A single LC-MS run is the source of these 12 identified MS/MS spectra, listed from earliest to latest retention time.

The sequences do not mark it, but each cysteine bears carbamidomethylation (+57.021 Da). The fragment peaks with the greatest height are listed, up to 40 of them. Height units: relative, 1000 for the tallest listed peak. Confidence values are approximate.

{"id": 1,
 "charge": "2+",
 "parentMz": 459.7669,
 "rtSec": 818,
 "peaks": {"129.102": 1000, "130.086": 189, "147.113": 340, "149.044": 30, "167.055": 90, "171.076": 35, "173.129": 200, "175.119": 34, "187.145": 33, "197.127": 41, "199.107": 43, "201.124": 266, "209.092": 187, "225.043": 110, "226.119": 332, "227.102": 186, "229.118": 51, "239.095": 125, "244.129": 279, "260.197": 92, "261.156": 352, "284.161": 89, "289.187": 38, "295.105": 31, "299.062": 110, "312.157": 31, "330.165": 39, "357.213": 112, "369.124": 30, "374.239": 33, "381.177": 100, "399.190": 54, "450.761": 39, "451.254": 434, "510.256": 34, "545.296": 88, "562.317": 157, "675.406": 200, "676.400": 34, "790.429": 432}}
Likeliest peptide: KDITSINK
Confidence in the match: very strong
Modifications: none; Monoisotopic mass: 917.5182 Da; Mass error: +1.1 ppm; Bond coverage: 6 of 7
Fragment ions:
mz,ion
129.102,y1-H2O
130.086,y1-NH3
147.113,y1
173.129,SI-CO internal
201.124,SI internal
226.119,b2-H2O
227.102,b2-NH3
229.118,DI internal
244.129,b2
261.156,y2
312.157,DIT-H2O internal
330.165,DIT internal
357.213,b3
374.239,y3
450.761,parent-H2O++
451.254,parent-NH3++
545.296,b5
562.317,y5
675.406,y6
790.429,y7

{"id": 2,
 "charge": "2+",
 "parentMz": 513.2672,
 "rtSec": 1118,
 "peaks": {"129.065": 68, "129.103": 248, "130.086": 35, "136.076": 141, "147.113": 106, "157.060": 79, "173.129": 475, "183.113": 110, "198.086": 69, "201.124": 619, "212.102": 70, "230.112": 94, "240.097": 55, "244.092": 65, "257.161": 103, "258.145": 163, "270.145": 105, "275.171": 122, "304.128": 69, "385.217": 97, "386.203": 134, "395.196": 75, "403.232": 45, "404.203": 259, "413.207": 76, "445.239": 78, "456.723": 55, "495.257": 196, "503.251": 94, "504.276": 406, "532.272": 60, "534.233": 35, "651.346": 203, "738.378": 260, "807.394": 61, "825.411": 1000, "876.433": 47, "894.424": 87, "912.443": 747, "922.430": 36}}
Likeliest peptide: ISSSFTQQK
Confidence in the match: very strong
Modifications: none; Monoisotopic mass: 1024.5189 Da; Mass error: +0.9 ppm; Bond coverage: 8 of 8
Fragment ions:
mz,ion
129.103,y1-H2O
130.086,y1-NH3
147.113,y1
173.129,a2
183.113,b2-H2O
201.124,b2
212.102,TQ-H2O internal
230.112,TQ internal
257.161,y2-H2O
258.145,y2-NH3
270.145,b3-H2O
275.171,y2
385.217,y3-H2O
386.203,y3-NH3
403.232,y3
404.203,y7-H2O++
413.207,y7++
456.723,y8++
504.276,y4
651.346,y5
738.378,y6
807.394,y7-H2O
825.411,y7
894.424,y8-H2O
912.443,y8

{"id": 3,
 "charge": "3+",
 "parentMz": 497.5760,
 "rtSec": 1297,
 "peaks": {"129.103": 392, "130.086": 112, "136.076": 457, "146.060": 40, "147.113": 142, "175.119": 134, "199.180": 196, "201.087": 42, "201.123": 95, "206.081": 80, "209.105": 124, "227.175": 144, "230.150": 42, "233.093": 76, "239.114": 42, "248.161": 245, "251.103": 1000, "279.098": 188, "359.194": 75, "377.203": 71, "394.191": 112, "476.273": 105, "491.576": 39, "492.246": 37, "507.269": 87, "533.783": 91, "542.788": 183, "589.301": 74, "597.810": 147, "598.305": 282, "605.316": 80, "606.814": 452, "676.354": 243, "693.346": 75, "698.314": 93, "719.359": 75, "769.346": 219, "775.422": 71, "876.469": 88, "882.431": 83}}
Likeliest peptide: DYQAHTVAEVETK
Confidence in the match: very strong
Modifications: none; Monoisotopic mass: 1489.7049 Da; Mass error: +0.9 ppm; Bond coverage: 11 of 12
Fragment ions:
mz,ion
129.103,y1-H2O
130.086,y1-NH3
136.076,immonium Y
147.113,y1
201.087,AE internal
201.123,TV internal
209.105,AH internal
230.150,y2-H2O
239.114,HT internal
248.161,y2
251.103,a2
279.098,b2
359.194,y3-H2O
377.203,y3
476.273,y4
491.576,parent-H2O+++
507.269,y9++
533.783,y10-H2O++
542.788,y10++
597.810,y11-H2O++
598.305,y11-NH3++
605.316,y5
606.814,y11++
676.354,y6
775.422,y7
876.469,y8

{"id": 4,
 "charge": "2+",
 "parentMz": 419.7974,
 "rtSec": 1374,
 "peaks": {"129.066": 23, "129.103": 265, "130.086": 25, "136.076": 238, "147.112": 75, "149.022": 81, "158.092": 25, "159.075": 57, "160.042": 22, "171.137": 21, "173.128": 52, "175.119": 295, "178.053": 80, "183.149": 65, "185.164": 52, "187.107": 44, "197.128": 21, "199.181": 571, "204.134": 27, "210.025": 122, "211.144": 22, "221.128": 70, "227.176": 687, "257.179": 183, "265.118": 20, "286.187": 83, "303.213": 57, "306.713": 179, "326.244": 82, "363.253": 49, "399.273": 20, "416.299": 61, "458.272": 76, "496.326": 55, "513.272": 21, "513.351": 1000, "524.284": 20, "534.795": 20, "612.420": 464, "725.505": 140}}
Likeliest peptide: ILVPIKR
Confidence in the match: very strong
Modifications: none; Monoisotopic mass: 837.5800 Da; Mass error: +0.3 ppm; Bond coverage: 6 of 6
Fragment ions:
mz,ion
158.092,y1-NH3
175.119,y1
183.149,PI-CO internal
197.128,VP internal
199.181,a2
211.144,PI internal
227.176,b2
257.179,y4++
286.187,y2-NH3
303.213,y2
306.713,y5++
326.244,b3
363.253,y6++
399.273,y3-NH3
416.299,y3
496.326,y4-NH3
513.351,y4
612.420,y5
725.505,y6

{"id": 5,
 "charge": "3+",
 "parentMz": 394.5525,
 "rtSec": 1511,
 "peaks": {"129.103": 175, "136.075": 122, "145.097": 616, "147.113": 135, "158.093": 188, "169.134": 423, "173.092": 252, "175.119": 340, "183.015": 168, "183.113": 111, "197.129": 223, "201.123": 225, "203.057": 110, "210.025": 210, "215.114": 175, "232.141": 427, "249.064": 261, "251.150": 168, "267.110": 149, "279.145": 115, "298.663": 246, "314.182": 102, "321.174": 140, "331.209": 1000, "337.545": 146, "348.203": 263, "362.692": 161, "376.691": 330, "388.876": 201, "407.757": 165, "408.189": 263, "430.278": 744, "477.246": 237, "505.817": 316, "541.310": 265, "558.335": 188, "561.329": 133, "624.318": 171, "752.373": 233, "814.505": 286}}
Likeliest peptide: PIHEFQVVGR
Confidence in the match: very strong
Modifications: none; Monoisotopic mass: 1180.6353 Da; Mass error: +0.3 ppm; Bond coverage: 7 of 9
Fragment ions:
mz,ion
158.093,y1-NH3
175.119,y1
215.114,y2-NH3
232.141,y2
251.150,IH internal
267.110,HE internal
314.182,y3-NH3
331.209,y3
348.203,b3
376.691,b6++
388.876,parent-NH3+++
430.278,y4
477.246,b4
541.310,y5-NH3
558.335,y5
624.318,b5
752.373,b6

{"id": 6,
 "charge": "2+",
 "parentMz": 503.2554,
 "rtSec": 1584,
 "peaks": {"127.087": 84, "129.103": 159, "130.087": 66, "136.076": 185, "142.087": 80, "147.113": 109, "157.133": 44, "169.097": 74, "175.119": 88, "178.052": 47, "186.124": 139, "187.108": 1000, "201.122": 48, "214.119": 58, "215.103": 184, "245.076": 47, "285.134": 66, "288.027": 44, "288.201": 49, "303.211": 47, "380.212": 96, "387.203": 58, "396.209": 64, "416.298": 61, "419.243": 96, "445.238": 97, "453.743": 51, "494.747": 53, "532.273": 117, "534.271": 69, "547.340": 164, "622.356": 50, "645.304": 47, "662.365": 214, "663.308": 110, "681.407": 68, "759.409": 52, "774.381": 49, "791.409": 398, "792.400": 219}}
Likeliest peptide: DVEDMLRK
Confidence in the match: very strong
Modifications: none; Monoisotopic mass: 1004.4961 Da; Mass error: +0.2 ppm; Bond coverage: 6 of 7
Fragment ions:
mz,ion
129.103,y1-H2O
130.087,y1-NH3
147.113,y1
187.108,a2
215.103,b2
245.076,ED internal
303.211,y2
387.203,y6-H2O++
396.209,y6++
416.298,y3
494.747,parent-NH3++
547.340,y4
662.365,y5
774.381,y6-NH3
791.409,y6

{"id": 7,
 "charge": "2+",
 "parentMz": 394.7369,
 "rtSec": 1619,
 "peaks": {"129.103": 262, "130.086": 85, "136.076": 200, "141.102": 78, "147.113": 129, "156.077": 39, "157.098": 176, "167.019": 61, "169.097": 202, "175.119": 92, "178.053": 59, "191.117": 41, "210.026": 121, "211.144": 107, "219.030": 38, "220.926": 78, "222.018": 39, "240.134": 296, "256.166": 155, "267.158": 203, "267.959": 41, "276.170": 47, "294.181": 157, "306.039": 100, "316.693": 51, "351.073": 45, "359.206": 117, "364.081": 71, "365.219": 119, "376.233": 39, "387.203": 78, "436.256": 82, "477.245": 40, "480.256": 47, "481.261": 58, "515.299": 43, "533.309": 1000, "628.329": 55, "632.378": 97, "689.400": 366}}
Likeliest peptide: VGVPAAFK
Confidence in the match: very strong
Modifications: none; Monoisotopic mass: 787.4592 Da; Mass error: +0.0 ppm; Bond coverage: 7 of 7
Fragment ions:
mz,ion
129.103,a2
130.086,y1-NH3
141.102,PA-CO internal
147.113,y1
157.098,b2
169.097,PA internal
240.134,PAA internal
256.166,b3
267.158,y5++
276.170,y2-H2O
294.181,y2
316.693,y6++
365.219,y3
387.203,PAAF internal
436.256,y4
533.309,y5
632.378,y6
689.400,y7

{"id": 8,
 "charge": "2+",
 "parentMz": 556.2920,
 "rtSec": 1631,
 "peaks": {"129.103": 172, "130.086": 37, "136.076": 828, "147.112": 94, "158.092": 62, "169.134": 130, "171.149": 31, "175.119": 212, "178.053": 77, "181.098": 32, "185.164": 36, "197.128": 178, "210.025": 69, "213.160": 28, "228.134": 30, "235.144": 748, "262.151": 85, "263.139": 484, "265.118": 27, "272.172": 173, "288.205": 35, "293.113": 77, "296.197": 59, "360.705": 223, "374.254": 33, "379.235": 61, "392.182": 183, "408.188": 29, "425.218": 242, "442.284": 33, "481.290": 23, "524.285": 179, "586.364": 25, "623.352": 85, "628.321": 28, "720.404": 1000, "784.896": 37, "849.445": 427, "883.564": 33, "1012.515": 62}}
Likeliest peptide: VYEPVVYSR
Confidence in the match: very strong
Modifications: none; Monoisotopic mass: 1110.5710 Da; Mass error: -1.4 ppm; Bond coverage: 8 of 8
Fragment ions:
mz,ion
136.076,immonium Y
158.092,y1-NH3
169.134,PV-CO internal
175.119,y1
197.128,PV internal
235.144,a2
262.151,y2
263.139,b2
265.118,YE-CO internal
293.113,YE internal
296.197,PVV internal
360.705,y6++
392.182,b3
408.188,y3-NH3
425.218,y3
524.285,y4
623.352,y5
720.404,y6
849.445,y7
1012.515,y8

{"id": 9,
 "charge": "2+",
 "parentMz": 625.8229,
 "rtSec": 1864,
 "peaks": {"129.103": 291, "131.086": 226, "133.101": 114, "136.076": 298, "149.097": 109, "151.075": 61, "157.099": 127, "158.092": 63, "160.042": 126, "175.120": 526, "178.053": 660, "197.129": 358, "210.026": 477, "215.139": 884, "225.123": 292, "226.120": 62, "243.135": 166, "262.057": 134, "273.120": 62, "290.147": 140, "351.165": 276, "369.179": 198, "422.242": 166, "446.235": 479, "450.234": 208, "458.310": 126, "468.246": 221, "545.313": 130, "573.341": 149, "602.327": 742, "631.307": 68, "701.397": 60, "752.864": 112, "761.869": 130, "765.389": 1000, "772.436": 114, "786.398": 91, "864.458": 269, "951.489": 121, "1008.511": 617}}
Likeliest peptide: EIGSVYGVGVDR
Confidence in the match: very strong
Modifications: none; Monoisotopic mass: 1249.6303 Da; Mass error: +0.8 ppm; Bond coverage: 8 of 11
Fragment ions:
mz,ion
136.076,immonium Y
158.092,y1-NH3
175.120,y1
215.139,a2
225.123,b2-H2O
243.135,b2
273.120,y2-NH3
290.147,y2
369.179,b4-H2O
446.235,y4
468.246,b5-H2O
602.327,y6
631.307,b6-H2O
765.389,y7
864.458,y8
951.489,y9
1008.511,y10

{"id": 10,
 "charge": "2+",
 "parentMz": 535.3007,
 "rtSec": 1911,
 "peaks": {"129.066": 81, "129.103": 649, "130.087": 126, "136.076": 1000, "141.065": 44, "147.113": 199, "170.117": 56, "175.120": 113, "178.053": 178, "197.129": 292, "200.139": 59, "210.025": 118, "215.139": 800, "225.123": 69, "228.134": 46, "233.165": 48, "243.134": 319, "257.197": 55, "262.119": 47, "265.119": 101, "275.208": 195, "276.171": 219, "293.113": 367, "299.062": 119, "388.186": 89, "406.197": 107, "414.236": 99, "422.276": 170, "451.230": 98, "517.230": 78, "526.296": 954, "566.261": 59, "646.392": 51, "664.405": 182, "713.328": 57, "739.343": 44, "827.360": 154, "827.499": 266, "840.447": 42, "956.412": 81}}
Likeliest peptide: ELYELFKK
Confidence in the match: very strong
Modifications: none; Monoisotopic mass: 1068.5855 Da; Mass error: +1.2 ppm; Bond coverage: 5 of 7
Fragment ions:
mz,ion
129.103,y1-H2O
130.087,y1-NH3
136.076,immonium Y
147.113,y1
215.139,a2
225.123,b2-H2O
243.134,b2
257.197,y2-H2O
265.119,YE-CO internal
275.208,y2
276.171,FK internal
293.113,YE internal
388.186,b3-H2O
406.197,b3
414.236,y6++
422.276,y3
517.230,b4-H2O
526.296,parent-H2O++
646.392,y5-H2O
664.405,y5

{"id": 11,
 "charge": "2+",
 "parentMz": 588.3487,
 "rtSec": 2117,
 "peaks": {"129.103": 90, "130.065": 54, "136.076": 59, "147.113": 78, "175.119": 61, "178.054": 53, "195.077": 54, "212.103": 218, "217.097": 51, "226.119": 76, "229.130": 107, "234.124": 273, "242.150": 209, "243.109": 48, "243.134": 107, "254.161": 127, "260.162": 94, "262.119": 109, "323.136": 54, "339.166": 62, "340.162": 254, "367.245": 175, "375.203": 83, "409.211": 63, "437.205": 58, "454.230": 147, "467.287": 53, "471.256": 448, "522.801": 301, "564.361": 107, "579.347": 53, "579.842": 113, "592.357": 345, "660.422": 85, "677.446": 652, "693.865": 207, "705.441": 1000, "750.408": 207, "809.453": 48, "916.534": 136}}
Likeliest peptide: RPLPQIPNQL
Confidence in the match: very strong
Modifications: none; Monoisotopic mass: 1174.6822 Da; Mass error: +0.5 ppm; Bond coverage: 6 of 9
Fragment ions:
mz,ion
212.103,PN internal
226.119,PQ internal
242.150,y2-H2O
243.109,NQ internal
243.134,y2-NH3
254.161,b2
260.162,y2
340.162,PNQ internal
367.245,b3
454.230,y4-NH3
471.256,y4
522.801,b9++
564.361,a5
579.347,parent-H2O++
592.357,b5
677.446,a6
705.441,b6
809.453,y7
916.534,b8

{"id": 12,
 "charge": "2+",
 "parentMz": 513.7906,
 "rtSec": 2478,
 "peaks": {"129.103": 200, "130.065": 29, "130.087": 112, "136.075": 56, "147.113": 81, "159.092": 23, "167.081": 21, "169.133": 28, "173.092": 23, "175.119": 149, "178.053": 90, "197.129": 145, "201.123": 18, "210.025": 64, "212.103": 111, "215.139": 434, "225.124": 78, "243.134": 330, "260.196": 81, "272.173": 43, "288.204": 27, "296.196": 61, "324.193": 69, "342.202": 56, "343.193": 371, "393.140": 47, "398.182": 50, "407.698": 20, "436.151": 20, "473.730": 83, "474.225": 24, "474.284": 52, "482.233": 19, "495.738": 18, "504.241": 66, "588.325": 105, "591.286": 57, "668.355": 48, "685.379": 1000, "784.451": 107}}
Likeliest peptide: ELVPNWLR
Confidence in the match: very strong
Modifications: none; Monoisotopic mass: 1025.5658 Da; Mass error: +0.8 ppm; Bond coverage: 6 of 7
Fragment ions:
mz,ion
159.092,immonium W
169.133,VP-CO internal
175.119,y1
197.129,VP internal
212.103,PN internal
215.139,a2
225.124,b2-H2O
243.134,b2
288.204,y2
324.193,b3-H2O
342.202,b3
343.193,y5++
398.182,PNW internal
474.284,y3
588.325,y4
668.355,y5-NH3
685.379,y5
784.451,y6

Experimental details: The sample was sourced from Dictyostelium discoideum. Recorded for this sample: strain: AX3; genotype: wild type; treatment: immunoprecipitation with anti-O-Ser-fucose antibody; extract: anti-FOS immunoprecipitate. Proteins were subjected to digestion with trypsin. Instrument: Q Exactive Plus, HCD.